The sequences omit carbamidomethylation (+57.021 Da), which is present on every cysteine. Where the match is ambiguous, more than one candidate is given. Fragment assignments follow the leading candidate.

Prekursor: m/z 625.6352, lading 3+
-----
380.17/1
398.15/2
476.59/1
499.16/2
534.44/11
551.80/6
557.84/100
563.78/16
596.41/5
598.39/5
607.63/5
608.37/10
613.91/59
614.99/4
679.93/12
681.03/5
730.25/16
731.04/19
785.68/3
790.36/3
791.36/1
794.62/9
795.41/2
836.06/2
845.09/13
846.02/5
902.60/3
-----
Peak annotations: 534.44 y8^2, 598.39 y9^2, 679.93 y10^2, 730.25 y11^2, 794.62 y12^2, 845.09 y13^2, 563.78 y13^3, 902.60 y14^2, 557.84 y13-H2O^3, 398.15 b4-H2O
Top hit: ADTQTYQPYNKDW(+3.99)IK (doubtful)
Observed mass: 1873.884 Da

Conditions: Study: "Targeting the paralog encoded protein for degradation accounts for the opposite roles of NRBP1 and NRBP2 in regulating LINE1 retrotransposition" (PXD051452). Organism: Homo sapiens. Experimental condition: strain: MCF-7; material: cells; extract: immunoprecipitate, in-gel trypsin digest. The digesting enzyme was trypsin. Low-resolution MS/MS; allow 0.5 m/z on fragment masses.